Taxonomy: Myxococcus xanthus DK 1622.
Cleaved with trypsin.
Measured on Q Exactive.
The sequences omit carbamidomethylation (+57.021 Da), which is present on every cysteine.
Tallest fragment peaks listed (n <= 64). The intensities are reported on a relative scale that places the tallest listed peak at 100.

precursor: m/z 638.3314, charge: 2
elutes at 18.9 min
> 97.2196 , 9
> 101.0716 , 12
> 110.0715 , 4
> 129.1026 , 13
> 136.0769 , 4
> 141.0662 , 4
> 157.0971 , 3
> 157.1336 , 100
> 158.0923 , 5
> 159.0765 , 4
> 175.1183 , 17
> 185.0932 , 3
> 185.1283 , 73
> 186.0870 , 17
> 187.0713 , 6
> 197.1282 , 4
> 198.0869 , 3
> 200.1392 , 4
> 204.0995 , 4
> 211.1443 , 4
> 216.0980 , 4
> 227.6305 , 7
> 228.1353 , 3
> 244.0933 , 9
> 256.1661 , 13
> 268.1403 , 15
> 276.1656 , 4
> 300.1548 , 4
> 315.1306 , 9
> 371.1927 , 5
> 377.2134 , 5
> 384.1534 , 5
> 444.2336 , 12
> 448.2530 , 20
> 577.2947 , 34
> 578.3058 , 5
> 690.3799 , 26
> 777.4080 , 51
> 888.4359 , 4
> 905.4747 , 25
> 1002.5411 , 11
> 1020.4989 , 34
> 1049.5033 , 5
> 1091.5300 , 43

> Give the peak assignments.
175.1183 = y1 | 276.1656 = y2 | 377.2134 = y3 | 448.2530 = y4 | 577.2947 = y5 | 690.3799 = y6 | 777.4080 = y7 | 905.4747 = y8 | 1020.4989 = y9 | 1091.5300 = y10 | 185.1283 = b2 | 256.1661 = b3 | 371.1927 = b4 | 158.0923 = y1-17 | 888.4359 = y8-17 | 444.2336 = y8-18^2 | 157.1336 = a2 | 159.0765 = AD-28 internal | 187.0713 = AD internal | 198.0869 = QS-18 internal | 216.0980 = QS internal | 244.0933 = DQ internal | 300.1548 = LAD internal | 315.1306 = ADQ internal | 101.0716 = imm(Q)

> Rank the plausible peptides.
1. ALADQSIEATTR: 99%

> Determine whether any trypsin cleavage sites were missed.
None.